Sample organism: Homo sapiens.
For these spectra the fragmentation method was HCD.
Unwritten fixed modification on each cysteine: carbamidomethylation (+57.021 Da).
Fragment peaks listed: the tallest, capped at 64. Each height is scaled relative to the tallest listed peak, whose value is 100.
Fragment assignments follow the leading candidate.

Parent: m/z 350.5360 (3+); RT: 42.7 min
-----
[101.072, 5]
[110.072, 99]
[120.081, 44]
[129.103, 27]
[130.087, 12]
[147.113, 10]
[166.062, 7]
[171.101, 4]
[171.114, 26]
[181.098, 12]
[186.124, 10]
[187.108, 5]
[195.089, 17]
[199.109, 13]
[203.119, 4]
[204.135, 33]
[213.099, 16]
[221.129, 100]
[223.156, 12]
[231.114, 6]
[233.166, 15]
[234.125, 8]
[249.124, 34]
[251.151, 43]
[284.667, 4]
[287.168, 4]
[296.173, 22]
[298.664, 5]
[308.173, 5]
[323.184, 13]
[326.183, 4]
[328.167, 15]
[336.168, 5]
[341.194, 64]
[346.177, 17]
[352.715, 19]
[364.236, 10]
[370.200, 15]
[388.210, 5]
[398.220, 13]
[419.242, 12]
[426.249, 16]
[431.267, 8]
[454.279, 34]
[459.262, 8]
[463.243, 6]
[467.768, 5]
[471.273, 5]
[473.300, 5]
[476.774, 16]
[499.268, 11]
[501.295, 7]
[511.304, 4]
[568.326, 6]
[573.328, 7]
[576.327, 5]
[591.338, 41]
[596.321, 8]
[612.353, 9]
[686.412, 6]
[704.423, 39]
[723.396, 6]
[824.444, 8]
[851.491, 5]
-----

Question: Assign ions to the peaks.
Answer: 110.072 is Imm-H, 120.081 is Imm-F, 129.103 is y1-H2O+, 130.087 is y1-NH3+, 147.113 is y1+, 171.101 is y3++, 171.114 is a2+, 181.098 is b2-H2O+, 186.124 is y2-H2O+, 187.108 is y2-NH3+, 195.089 is int. HG, 199.109 is b2+, 204.135 is y2+, 221.129 is int. TF-CO, 223.156 is int. LH-CO, 231.114 is int. TF-H2O, 249.124 is int. TF, 251.151 is int. LH, 296.173 is y5++, 298.664 is b5++, 308.173 is int. LHG, 323.184 is y3-H2O+, 328.167 is b3-H2O+, 341.194 is y3+, 346.177 is b3+, 352.715 is y6++, 364.236 is int. LHL, 388.210 is int. HLH, 398.220 is int. FLH, 426.249 is y7++, 431.267 is a4+, 454.279 is y4+, 459.262 is b4+, 467.768 is y8-H2O++, 476.774 is y8++, 499.268 is int. TFLH, 501.295 is int. LHLH, 511.304 is int. FLHL, 568.326 is a5+, 591.338 is y5+, 596.321 is b5+, 704.423 is y6+, 851.491 is y7+

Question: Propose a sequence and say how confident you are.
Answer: PTFLHLHGK (confidence 0.99)

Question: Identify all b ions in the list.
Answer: b2, b3, b4 and b5.

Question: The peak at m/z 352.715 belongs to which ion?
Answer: m/z 352.715 represents y6++, namely the last 6 residues (LHLHGK), charge 2+.

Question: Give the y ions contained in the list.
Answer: y1, y2, y3, y4, y5, y6, y7 and y8.

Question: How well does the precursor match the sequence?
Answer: Theory gives m/z 350.5345; the error is then +4.2 ppm.